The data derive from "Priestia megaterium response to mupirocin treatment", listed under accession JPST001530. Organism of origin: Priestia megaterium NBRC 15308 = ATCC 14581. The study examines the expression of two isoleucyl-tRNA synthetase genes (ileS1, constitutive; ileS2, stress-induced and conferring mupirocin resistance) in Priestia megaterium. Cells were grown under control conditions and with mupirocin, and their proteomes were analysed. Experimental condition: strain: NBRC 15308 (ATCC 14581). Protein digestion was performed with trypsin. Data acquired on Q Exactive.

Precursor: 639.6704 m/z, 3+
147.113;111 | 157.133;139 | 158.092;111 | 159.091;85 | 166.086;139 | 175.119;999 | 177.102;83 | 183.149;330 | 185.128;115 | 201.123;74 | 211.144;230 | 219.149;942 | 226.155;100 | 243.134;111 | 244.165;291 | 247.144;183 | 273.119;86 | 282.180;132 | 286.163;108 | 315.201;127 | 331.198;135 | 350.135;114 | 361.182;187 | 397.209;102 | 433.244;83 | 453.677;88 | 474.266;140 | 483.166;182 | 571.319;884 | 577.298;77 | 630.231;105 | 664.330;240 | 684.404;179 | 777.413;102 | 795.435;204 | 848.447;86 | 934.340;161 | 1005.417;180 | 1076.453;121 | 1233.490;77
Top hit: AQDNSIVVLEALSFDAPK
Estimated probability: 90%
Alternative assignments: n/a
Modifications: none; Formula: C85H137N21O29; Theoretical neutral mass: 1915.9891 Da; Mass error: +0.1 ppm; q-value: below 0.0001; Protein match: Large ribosomal subunit protein uL4 (rplD, A0A0B6AFX0); Neutral mass: 1915.989 Da
Marked peaks: {"147.11": "y1", "244.17": "y2", "315.20": "y3", "577.30": "y5", "664.33": "y6", "777.41": "y7", "848.45": "y8", "226.16": "y2-H2O"}